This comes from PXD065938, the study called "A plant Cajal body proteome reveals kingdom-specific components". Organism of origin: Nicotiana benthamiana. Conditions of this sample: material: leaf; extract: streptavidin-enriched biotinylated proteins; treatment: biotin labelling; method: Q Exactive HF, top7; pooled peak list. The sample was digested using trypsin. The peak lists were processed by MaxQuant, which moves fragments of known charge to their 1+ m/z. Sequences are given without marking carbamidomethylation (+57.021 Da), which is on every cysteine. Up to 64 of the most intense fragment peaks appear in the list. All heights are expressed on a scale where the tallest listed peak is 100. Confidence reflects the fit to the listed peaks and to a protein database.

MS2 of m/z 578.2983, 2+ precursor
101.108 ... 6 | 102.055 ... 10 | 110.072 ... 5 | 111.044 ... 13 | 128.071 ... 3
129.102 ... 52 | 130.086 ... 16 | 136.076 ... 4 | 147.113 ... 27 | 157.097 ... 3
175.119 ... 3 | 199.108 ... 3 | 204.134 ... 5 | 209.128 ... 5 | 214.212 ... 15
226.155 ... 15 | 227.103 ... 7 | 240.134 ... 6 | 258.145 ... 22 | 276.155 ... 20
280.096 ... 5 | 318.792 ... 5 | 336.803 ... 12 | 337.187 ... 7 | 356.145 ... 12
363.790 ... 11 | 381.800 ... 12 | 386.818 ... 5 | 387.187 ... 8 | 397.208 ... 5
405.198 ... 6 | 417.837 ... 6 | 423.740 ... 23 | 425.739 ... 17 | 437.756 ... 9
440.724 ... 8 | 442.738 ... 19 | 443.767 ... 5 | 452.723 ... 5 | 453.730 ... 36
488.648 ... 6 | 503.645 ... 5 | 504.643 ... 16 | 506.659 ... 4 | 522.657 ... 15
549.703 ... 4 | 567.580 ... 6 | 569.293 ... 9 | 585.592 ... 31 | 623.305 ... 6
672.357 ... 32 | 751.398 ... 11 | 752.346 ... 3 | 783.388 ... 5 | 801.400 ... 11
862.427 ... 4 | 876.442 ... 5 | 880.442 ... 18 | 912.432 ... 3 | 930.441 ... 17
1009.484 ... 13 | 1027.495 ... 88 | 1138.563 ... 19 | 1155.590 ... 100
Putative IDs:
1) KPEEPAVEEK 0.99
Modifications: none; Elemental formula: C50H82N12O19; Theoretical neutral mass: 1154.5819 Da; Explained intensity: 60%; Neutral mass: 1154.582 Da; Order not shown by the fragments: P5-V7
What each peak is: 101.11 = a1 | 102.06 = Imm-E | 129.10 = y1-H2O | 130.09 = y1-NH3 | 147.11 = y1 | 209.13 = b2-NH3 | 226.16 = b2 | 258.15 = y2-H2O | 276.16 = y2 | 337.19 = b3-H2O | 356.15 = int(PEE) | 387.19 = y3-H2O | 397.21 = int(EPAV) | 405.20 = y3 | 440.72 = b8(2+) | 569.29 = precursor-H2O(2+) | 623.31 = int(PEEPAV) | 672.36 = y6 | 751.40 = b7 | 783.39 = y7-H2O | 801.40 = y7 | 862.43 = b8-H2O | 880.44 = b8 | 912.43 = y8-H2O | 930.44 = y8 | 1009.48 = b9 | 1027.50 = y9 | 1155.59 = precursor